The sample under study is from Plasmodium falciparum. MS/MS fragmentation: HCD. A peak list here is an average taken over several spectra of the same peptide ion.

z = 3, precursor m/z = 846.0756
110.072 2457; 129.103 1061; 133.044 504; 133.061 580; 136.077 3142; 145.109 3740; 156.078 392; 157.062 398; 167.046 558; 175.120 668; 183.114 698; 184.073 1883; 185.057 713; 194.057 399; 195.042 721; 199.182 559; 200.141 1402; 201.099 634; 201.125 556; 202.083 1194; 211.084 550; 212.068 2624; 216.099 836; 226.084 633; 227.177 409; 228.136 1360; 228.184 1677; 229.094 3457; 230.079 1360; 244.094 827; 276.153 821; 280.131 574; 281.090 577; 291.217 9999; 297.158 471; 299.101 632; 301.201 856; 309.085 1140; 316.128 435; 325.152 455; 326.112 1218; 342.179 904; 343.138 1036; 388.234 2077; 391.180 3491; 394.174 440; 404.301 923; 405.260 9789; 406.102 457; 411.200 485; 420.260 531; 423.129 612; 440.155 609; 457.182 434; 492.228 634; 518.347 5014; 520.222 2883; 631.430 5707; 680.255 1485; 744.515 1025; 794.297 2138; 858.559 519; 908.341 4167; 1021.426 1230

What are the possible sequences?
(itraq4)-MDEC(cam)NNISNNNNNNILINK(itraq4)
Reliability: 0.99

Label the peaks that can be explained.
| m/z | ion |
|---|---|
| 133.044 | C(cam) immonium |
| 145.109 | whole tag |
| 183.114 | internal IS-H2O |
| 184.073 | internal SN-H2O |
| 199.182 | internal IL-CO |
| 200.141 | internal NI-CO |
| 201.099 | internal NN-CO |
| 201.125 | internal IS |
| 202.083 | internal SN |
| 227.177 | internal IL |
| 228.136 | internal NI |
| 229.094 | internal NN |
| 276.153 | b1+ |
| 291.217 | y1+ |
| 316.128 | internal SNN |
| 342.179 | internal NNI |
| 343.138 | internal NNN |
| 388.234 | y2-NH3+ |
| 391.180 | b2+ |
| 405.260 | y2+ |
| 457.182 | internal NNNN |
| 492.228 | a3+ |
| 518.347 | y3+ |
| 520.222 | b3+ |
| 631.430 | y4+ |
| 680.255 | b4+ |
| 744.515 | y5+ |
| 794.297 | b5+ |
| 858.559 | y6+ |
| 908.341 | b6+ |
| 1021.426 | b7+ |

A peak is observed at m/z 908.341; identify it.
The identity of the m/z 908.341 peak is b6+: the first 6 residues (MDECNN), charge 1+.

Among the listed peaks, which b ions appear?
b1, b2, b3, b4, b5, b6 and b7.

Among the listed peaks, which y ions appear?
y1, y2, y3, y4, y5 and y6.